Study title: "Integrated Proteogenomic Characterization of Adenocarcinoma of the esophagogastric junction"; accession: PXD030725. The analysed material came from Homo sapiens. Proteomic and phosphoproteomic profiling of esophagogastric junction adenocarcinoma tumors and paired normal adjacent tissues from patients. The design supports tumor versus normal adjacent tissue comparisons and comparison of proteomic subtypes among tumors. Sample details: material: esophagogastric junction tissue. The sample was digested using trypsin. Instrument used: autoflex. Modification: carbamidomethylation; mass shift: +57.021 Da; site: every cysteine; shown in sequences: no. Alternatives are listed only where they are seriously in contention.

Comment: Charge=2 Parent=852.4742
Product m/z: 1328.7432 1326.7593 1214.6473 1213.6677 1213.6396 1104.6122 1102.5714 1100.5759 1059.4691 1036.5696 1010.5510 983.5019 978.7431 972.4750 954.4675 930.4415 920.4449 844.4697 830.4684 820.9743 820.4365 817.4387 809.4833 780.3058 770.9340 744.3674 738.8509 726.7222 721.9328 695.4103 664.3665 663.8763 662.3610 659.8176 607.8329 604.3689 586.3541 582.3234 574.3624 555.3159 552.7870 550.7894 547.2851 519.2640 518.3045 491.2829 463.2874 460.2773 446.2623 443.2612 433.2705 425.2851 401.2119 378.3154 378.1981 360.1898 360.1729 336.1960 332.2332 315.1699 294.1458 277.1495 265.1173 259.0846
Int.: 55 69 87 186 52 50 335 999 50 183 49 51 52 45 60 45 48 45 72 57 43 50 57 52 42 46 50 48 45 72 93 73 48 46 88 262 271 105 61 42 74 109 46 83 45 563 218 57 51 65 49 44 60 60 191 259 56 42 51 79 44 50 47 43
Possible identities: {"YTIIIPENLKPQM[Oxidation]K": "99%"}
Elemental formula: C78H130N18O22S; Theoretical neutral mass: 1702.9328 Da; Precursor mass error: +0.6 ppm; Cleavages seen: 8 of 13; Species: Homo sapiens; Order not shown by the fragments: P6-E7, N8-K10, P11-Q12, M13-K14
Marked peaks: 294.1458 = y2+, 519.2640 = y4+, 1100.5759 = y9+, 550.7894 = y9++, 1213.6677 = y10+, 1326.7593 = y11+, 663.8763 = y11++, 770.9340 = y13++, 265.1173 = b2+, 378.1981 = b3+, 491.2829 = b4+, 604.3689 = b5+, 830.4684 = b7+, 1036.5696 = y9-CH4SO+, 360.1898 = b3-H2O+, 586.3541 = b5-H2O+, 463.2874 = a4+, 582.3234 = int PENLK